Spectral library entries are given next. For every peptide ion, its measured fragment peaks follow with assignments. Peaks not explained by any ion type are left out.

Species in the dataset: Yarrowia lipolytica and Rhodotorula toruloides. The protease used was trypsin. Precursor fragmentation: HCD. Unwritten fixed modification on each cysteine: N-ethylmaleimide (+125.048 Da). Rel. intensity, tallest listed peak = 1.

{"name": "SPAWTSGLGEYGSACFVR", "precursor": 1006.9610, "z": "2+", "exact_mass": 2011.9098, "m_z": [157.096, 159.090, 175.118, 185.091, 238.117, 256.128, 258.121, 355.175, 414.212, 421.257, 442.207, 525.244, 543.256, 612.277, 649.312, 669.296, 687.307, 720.344, 772.400, 782.379, 800.391, 807.376, 864.401, 870.390, 879.397, 963.443, 986.454, 997.955, 1027.463, 1156.504, 1213.528, 1326.611, 1383.632, 1470.663, 1553.697, 1571.712, 1757.788, 1828.834], "relInt": [0.14, 0.14, 0.07, 0.18, 0.09, 0.45, 0.05, 0.10, 0.28, 0.04, 0.27, 0.10, 0.17, 0.05, 0.07, 0.05, 0.05, 0.06, 0.09, 0.09, 0.12, 0.07, 0.29, 0.04, 0.11, 0.07, 0.07, 0.18, 0.36, 0.18, 1.00, 0.21, 0.52, 0.70, 0.05, 0.82, 0.13, 0.12], "label": ["a2", "W immonium", "y1", "b2", "b3-H2O", "b3", "int AW", "int PAW", "a4", "y3", "b4", "b5-H2O", "b5", "b6-H2O", "y4", "b7-H2O", "b7", "y5", "a8", "b8-H2O", "b8", "y6", "y7", "y15-H2O^2+", "y15^2+", "y17^2+", "b10", "parent-H2O^2+", "y8", "y9", "y10", "y11", "y12", "y13", "y14-H2O", "y14", "y15", "y16"]}
Probability correct: 0.99

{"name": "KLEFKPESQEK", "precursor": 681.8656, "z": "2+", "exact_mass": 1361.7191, "m_z": [129.102, 130.086, 147.113, 224.176, 225.159, 242.187, 258.145, 276.159, 353.220, 371.230, 390.202, 442.195, 491.248, 518.299, 552.276, 561.279, 571.234, 608.816, 617.822, 646.396, 672.865, 673.359, 699.335, 717.345, 845.441, 872.491, 992.508, 1087.579, 1103.535, 1121.552, 1216.627, 1234.637], "relInt": [0.63, 0.05, 0.08, 0.05, 0.04, 0.09, 0.09, 0.06, 0.07, 0.12, 0.03, 0.04, 0.18, 0.15, 0.16, 0.12, 0.05, 0.11, 0.43, 0.34, 0.25, 0.37, 0.07, 1.00, 0.22, 0.10, 0.34, 0.10, 0.05, 0.47, 0.13, 0.24], "label": ["y1-H2O", "y1-NH3", "y1", "b2-H2O", "b2-NH3", "b2", "y2-H2O", "y2", "b3-H2O", "b3", "int LEF", "int PESQ", "y4", "b4", "y9-H2O^2+", "y9^2+", "int PESQE", "b10^2+", "y10^2+", "b5", "parent-H2O^2+", "parent-NH3^2+", "y6-H2O", "y6", "y7", "b7", "y8", "b9", "y9-H2O", "y9", "b10", "y10"]}
Probability correct: 0.99

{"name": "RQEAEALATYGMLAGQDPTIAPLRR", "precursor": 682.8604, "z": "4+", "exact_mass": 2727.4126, "m_z": [136.075, 322.139, 343.166, 399.708, 435.227, 462.292, 476.745, 485.751, 558.276, 583.834, 586.789, 595.793, 612.346, 614.290, 647.864, 652.309, 661.315, 678.357, 678.608, 685.325, 704.406, 708.851, 769.926, 798.432, 869.445, 879.968, 923.576, 930.491, 952.483, 957.002, 966.010, 970.492, 1190.577, 1321.619], "relInt": [0.15, 0.03, 0.05, 0.08, 0.07, 0.47, 0.12, 0.08, 0.09, 0.05, 0.09, 0.18, 0.56, 0.07, 0.61, 0.04, 0.05, 0.20, 0.09, 0.22, 0.37, 0.03, 0.23, 1.00, 0.20, 0.34, 0.10, 0.25, 0.16, 0.03, 0.12, 0.14, 0.14, 0.07], "label": ["Y immonium", "int TYG", "b6^2+", "b7^2+", "b8^2+", "y8^2+", "b9-H2O^2+", "b9^2+", "b10-H2O^2+", "y10^2+", "b11-H2O^2+", "b11^2+", "y11^2+", "b5", "y12^2+", "b12-H2O^2+", "b12^2+", "parent-H2O^4+", "parent-NH3^4+", "b6", "y13^2+", "b13-H2O^2+", "y14^2+", "y15^2+", "b8", "y16^2+", "y8", "y17^2+", "b9-H2O", "y18-H2O^2+", "y18^2+", "b9", "b11", "b12"]}
Probability correct: 0.99

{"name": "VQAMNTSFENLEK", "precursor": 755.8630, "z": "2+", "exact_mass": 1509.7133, "m_z": [120.080, 129.102, 147.112, 211.108, 228.135, 299.172, 697.333, 697.825, 779.396, 866.430, 967.475, 1064.492, 1081.520, 1212.564, 1265.586, 1266.581, 1283.600], "relInt": [0.08, 0.10, 0.10, 0.23, 0.74, 0.55, 0.14, 0.08, 0.15, 0.24, 0.21, 0.11, 0.45, 0.37, 0.09, 0.11, 1.00], "label": ["F immonium", "y1-H2O", "y1", "b2-NH3", "b2", "b3", "y12-H2O^2+", "y12-NH3^2+", "y6", "y7", "y8", "y9-NH3", "y9", "y10", "y11-H2O", "y11-NH3", "y11"]}
Probability correct: 0.99

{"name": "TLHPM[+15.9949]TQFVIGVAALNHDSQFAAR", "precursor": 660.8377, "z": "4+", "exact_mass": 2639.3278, "m_z": [110.071, 120.080, 228.133, 299.170, 413.198, 477.726, 486.735, 523.244, 536.267, 579.788, 615.304, 621.320, 650.823, 679.345, 700.357, 720.356, 728.868, 776.904, 785.409, 794.383, 825.391, 834.944, 908.477, 931.438, 972.459, 1045.480, 1071.526, 1241.636], "relInt": [0.08, 0.17, 0.05, 0.05, 0.06, 0.06, 0.13, 0.06, 0.09, 0.05, 0.23, 0.05, 0.32, 0.08, 0.22, 0.11, 1.00, 0.05, 0.78, 0.07, 0.21, 0.10, 0.08, 0.10, 0.42, 0.13, 0.38, 0.07], "label": ["H immonium", "F immonium", "int LN", "int ALN", "b7^2+", "b8-H2O^2+", "b8^2+", "y9^2+", "b9^2+", "y10^2+", "y11^2+", "b11^2+", "y12^2+", "y6", "y13^2+", "y14-NH3^2+", "y14^2+", "y15-NH3^2+", "y15^2+", "y7", "b7", "y16^2+", "y17^2+", "y8", "b8", "y9", "b9", "b11"]}
Probability correct: 0.99